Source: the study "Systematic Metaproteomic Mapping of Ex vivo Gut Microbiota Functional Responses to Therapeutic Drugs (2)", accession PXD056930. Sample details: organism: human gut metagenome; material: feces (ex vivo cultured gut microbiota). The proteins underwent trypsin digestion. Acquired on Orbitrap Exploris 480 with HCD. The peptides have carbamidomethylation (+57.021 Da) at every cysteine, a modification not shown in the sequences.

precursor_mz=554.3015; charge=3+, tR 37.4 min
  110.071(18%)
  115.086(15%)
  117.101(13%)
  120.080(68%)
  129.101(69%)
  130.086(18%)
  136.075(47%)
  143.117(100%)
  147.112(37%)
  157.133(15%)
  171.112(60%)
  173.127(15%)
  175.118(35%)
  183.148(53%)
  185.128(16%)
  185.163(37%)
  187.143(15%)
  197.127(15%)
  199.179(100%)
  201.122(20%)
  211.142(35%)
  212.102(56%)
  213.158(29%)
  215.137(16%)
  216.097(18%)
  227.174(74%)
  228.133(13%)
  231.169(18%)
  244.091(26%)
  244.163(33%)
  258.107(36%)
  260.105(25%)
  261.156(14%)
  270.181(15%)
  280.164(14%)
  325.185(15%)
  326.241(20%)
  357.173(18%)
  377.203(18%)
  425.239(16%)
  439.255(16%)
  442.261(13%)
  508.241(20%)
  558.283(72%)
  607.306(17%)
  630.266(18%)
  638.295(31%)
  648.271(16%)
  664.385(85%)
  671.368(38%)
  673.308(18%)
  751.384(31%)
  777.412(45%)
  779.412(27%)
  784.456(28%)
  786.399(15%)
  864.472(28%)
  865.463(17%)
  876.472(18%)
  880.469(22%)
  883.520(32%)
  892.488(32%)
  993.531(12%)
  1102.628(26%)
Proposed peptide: AVADAMPIIDPAAIHR
Confidence in the match: probable
Other possibilities: none found
Theoretical neutral mass: 1659.8767 Da | Precursor error: +3.6 ppm | Share of listed intensity explained: 26% | Cleavages seen: 7 of 15 | Residues whose order the peaks leave open: A1-V2, A3-D4, A5-M6, P7-I8, P11-H15
Fragment ions:
y1 +R 175.118
y6 664.385
y7 +D 779.412
y8 +I 892.488
y10 +PI 1102.628
b2 +AV 171.112
b4 +AD 357.173
b7-H2O 638.295
b8-H2O 751.384
a2 143.117
int ADA 258.107
int PIID 439.255
imm(H) 110.071